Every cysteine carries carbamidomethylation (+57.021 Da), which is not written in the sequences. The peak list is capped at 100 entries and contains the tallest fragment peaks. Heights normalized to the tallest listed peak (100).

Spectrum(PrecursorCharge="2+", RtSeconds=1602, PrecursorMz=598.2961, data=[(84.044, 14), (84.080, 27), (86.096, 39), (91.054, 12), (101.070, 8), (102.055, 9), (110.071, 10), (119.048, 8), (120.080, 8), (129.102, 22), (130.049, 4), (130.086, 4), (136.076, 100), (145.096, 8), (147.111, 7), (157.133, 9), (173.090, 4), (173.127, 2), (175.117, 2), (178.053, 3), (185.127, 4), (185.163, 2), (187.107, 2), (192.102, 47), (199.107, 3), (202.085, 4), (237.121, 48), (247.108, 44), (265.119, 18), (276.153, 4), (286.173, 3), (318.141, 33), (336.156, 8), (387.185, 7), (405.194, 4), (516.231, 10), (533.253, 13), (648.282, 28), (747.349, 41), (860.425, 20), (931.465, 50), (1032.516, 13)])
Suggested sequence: YTALVDQEEK
Confidence: secure, 99%
Other contenders: none in contention
PTMs: none | Elemental formula: C52H82N12O20 | Precursor error: +0.7 ppm | Neutral mass: 1194.578 Da | Residues the ladder does not order: none
What each peak is: 136.076 (immonium Y); 931.465 (y8); 237.121 (a2); 247.108 (b2-H2O); 747.349 (y6); 86.096 (immonium L/I); 318.141 (b3-H2O); 648.282 (y5); 84.080 (immonium K-NH3); 129.102 (y1-H2O); 860.425 (y7); 265.119 (b2); 84.044 (immonium E-H2O); 533.253 (y4); 1032.516 (y9); 516.231 (y4-NH3); 102.055 (immonium E); 157.133 (AL-CO internal); 336.156 (b3); 101.070 (immonium Q); 145.096 (TA-CO internal); 387.185 (y3-H2O); 147.111 (y1); 405.194 (y3); 185.127 (AL internal); 130.086 (y1-NH3); 276.153 (y2); 173.090 (TA internal); 286.173 (TAL internal)

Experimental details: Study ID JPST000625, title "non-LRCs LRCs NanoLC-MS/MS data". Derived from Mus musculus. The sample was digested using trypsin. Data were collected on Q Exactive.